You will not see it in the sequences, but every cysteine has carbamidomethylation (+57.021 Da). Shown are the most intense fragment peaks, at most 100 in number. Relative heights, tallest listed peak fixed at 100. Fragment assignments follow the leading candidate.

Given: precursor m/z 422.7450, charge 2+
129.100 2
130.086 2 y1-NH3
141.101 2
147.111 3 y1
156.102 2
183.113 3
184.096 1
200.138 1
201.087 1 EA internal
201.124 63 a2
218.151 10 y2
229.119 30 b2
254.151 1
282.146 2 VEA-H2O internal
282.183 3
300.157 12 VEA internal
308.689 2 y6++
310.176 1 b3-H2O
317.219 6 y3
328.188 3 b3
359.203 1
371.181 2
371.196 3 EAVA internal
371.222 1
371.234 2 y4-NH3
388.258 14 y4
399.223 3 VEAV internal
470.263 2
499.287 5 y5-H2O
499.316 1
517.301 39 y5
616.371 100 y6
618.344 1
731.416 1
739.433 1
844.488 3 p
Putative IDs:
  DLVEAVAK, probability 99%
Molecular formula: C37H65N9O13
Measured neutral mass: 843.475 Da

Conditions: Sample organism: Strongyloides stercoralis. Conditions of this sample: material: infective third-stage larvae (iL3); time: 3 days agar plate culture; extract: RapiGest SF in TEAB lysate, tryptic digest. Protease: trypsin. Acquisition instrument: TripleTOF 5600.